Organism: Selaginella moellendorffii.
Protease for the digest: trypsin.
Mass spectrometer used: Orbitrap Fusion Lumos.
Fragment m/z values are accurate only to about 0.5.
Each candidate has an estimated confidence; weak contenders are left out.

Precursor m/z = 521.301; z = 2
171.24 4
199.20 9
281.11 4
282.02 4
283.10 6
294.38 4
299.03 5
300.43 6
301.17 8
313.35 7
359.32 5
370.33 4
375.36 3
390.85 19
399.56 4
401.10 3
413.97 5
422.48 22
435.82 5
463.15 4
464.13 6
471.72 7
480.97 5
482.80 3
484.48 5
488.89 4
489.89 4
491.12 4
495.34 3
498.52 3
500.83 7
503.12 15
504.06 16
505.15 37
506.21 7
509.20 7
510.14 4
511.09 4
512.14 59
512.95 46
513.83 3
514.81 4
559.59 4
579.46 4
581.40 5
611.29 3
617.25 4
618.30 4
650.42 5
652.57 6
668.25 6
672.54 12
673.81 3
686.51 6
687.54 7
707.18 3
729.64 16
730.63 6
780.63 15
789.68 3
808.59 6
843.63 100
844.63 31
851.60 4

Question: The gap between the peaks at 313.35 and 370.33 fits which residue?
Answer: Gap 56.98: glycine (G), residue mass 57.02.

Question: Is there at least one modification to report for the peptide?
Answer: Modifications to report: none.

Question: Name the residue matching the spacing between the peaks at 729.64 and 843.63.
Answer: Spacing 113.99 -> asparagine (N), residue mass 114.04.

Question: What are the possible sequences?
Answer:
- VVNGPEVLSK (good)

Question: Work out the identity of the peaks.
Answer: 171.24 -> a2 | 199.20 -> b2 | 313.35 -> b3 | 370.33 -> b4 | 422.48 -> y8^2 | 512.14 -> precursor-H2O^2 | 579.46 -> b6-NH3 | 672.54 -> y6 | 729.64 -> y7 | 730.63 -> y7 13C | 780.63 -> a8 | 808.59 -> b8 | 843.63 -> y8 | 844.63 -> y8 13C

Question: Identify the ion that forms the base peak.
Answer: m/z 843.63 is labelled y8, which refers to the last 8 residues (NGPEVLSK), charge 1+.

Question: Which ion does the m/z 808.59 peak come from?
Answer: Ion b8 is the peak at m/z 808.59: the first 8 residues (VVNGPEVL), charge 1+.

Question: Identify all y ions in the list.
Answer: y6, y7 and y8.

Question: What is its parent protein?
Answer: Vesicle-fusing ATPase (SELMODRAFT_236078, D8T4T8), residues 275 to 284; number of other genes with the same peptide: 3.